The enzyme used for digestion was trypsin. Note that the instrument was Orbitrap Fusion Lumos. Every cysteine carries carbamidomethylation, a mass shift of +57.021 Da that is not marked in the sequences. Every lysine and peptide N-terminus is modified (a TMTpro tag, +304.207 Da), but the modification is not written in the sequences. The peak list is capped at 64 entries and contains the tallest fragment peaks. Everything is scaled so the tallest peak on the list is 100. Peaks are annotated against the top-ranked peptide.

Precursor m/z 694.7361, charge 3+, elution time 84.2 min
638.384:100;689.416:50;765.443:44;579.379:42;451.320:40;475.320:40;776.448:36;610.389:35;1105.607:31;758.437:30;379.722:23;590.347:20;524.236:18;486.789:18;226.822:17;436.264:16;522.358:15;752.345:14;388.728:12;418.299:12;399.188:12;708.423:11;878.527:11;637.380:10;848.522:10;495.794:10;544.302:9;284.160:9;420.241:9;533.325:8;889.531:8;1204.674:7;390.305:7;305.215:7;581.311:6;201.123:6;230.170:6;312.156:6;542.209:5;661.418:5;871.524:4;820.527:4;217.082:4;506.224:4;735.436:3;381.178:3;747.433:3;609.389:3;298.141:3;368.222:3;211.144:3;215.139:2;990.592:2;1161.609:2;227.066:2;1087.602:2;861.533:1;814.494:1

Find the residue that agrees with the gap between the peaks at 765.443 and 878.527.
A gap of 113.084 fits leucine or isoleucine (L/I), residue mass 113.084.

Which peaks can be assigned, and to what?
689.416 is b4+ | 765.443 is y5+ | 579.379 is y3+ | 451.320 is y1+ | 776.448 is b5+ | 1105.607 is b8+ | 758.437 is b5-H2O+ | 590.347 is b3+ | 522.358 is y2+ | 708.423 is y4+ | 878.527 is y6+ | 420.241 is b1+ | 533.325 is b2+ | 889.531 is b6+ | 1204.674 is b9+ | 305.215 is cleaved tag | 201.123 is internal-SL | 661.418 is a4+ | 871.524 is b6-H2O+ | 217.082 is internal-TD | 747.433 is y5-H2O+ | 215.139 is internal-LT | 1087.602 is b8-H2O+ | 861.533 is a6+

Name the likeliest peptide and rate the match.
DLGVSLTDVIGEGAK, 0.99

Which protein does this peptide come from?
S1 motif domain-containing protein (Bd0954, Q6MPA5), residues 581 to 595.

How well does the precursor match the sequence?
A theoretical m/z of 694.7361 puts the error at 0.0 ppm.

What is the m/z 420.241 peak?
m/z 420.241 is assigned as b1+, that is, the first residue (D), charge 1+.